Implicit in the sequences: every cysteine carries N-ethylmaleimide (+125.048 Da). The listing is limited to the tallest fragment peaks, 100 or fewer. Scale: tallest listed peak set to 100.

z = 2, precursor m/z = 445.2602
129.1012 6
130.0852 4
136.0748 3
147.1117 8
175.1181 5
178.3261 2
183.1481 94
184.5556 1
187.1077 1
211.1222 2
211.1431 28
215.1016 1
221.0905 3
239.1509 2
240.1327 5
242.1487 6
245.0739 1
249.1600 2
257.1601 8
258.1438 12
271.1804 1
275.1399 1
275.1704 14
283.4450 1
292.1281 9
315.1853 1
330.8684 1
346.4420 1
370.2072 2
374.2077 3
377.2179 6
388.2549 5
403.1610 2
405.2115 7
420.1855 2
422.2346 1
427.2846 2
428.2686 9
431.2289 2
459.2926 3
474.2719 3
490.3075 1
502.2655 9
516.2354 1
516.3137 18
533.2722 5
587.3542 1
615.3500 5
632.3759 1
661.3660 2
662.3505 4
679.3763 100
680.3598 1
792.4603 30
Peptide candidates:
1. PIYGAIQK 0.99
PTMs: none | Molecular formula: C42H68N10O11 | Calculated mass: 888.5069 Da | Precursor mass error: -1.2 ppm | Share of listed intensity explained: 86% | Backbone bonds with an ion: 7 of 7 | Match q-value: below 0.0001 | Measured neutral mass: 888.506 Da | Residues the ladder does not order: none
Assigned peaks: {"y1-H2O": 129.10, "y1-NH3": 130.09, "Y immonium": 136.07, "y1": 147.11, "a2": 183.15, "b2": 211.14, "int YG": 221.09, "int IQ": 242.15, "y2-H2O": 257.16, "y2-NH3": 258.14, "y2": 275.17, "int YGA": 292.13, "int GAIQ": 370.21, "b3": 374.21, "y3": 388.25, "int IYGA": 405.21, "b4": 431.23, "y4": 459.29, "a5": 474.27, "b5": 502.27, "y5": 516.31, "a6": 587.35, "b6": 615.35, "y6-NH3": 662.35, "y6": 679.38, "y7": 792.46}

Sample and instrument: Organisms in this study: Yarrowia lipolytica and Rhodotorula toruloides. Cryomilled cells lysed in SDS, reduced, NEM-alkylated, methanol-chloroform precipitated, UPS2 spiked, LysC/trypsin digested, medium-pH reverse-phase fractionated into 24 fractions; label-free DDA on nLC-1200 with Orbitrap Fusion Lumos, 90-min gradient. The sample: strain: IFO0880; material: cells; method: label-free data-dependent acquisition, Orbitrap Fusion Lumos. Digestion was done with trypsin. The peptide ions were fragmented by HCD.